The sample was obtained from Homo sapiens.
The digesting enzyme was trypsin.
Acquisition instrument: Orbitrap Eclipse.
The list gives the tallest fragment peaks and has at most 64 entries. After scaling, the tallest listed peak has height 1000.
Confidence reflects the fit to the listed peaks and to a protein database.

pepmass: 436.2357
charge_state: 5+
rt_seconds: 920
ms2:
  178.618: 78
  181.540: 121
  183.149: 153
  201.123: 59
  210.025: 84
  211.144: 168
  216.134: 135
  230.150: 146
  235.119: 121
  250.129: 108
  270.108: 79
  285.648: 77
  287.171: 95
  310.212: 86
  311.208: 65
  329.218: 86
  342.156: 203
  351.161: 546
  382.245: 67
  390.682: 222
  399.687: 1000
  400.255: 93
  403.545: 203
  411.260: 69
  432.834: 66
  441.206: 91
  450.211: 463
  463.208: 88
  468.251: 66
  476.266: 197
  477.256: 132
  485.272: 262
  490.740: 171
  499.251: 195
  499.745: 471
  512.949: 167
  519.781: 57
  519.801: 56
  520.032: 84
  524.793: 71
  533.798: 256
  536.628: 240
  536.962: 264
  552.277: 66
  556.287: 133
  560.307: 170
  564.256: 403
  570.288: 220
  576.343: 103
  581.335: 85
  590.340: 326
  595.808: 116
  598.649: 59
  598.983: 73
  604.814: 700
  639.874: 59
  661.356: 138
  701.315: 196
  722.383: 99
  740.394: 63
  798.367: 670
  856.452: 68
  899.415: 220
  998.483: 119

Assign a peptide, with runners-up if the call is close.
{"TKGPDAASKLPLVTPHTQC[Carbamidomethyl]R": "99%"}

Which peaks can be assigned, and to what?
mz,ion
399.687,y6 2+
604.814,y10 2+
798.367,y6
351.161,y5 2+
499.745,y8 2+
450.211,y7 2+
564.256,y4
590.340,b12 2+
536.962,y14 3+ iso1
485.272,b10 2+
533.798,b11 2+
536.628,y14 3+
390.682,y6-H2O 2+
570.288,b6
899.415,y7
403.545,y10 3+
342.156,y5-H2O 2+
476.266,b10-H2O 2+
701.315,y5
499.251,b5
490.740,y8-H2O 2+
560.307,y15 3+
211.144,internal LP
512.949,y13 3+
183.149,internal LP-CO
230.150,b2
661.356,y11 2+
216.134,internal SK
556.287,y9 2+
235.119,internal PH
998.483,y8
595.808,y10-H2O 2+
250.129,b5 2+
287.171,b3
400.255,internal ASKL
441.206,y7-H2O 2+
463.208,y3
329.218,internal SKL
310.212,internal PLV
581.335,b12-H2O 2+
270.108,internal GPD
285.648,b6 2+
598.983,y16 3+ iso1
524.793,b11-H2O 2+
411.260,internal PLVT
856.452,b9
552.277,b6-H2O
432.834,precursor-NH3 5+
311.208,internal SKL-H2O
201.123,internal VT
639.874,b13 2+
598.649,y16 3+

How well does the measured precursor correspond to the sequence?
Using the theoretical m/z of 436.2357, one obtains an error of -0.1 ppm.

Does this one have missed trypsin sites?
Cleavage was missed after K2 and K9, for a total of 2.

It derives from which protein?
26S proteasome regulatory subunit 4 (PSMC1, P62191), residues 40 to 59.

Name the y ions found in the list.
y3, y4, y5, y6, y7, y8, y9, y10, y11, y13, y14, y15 and y16.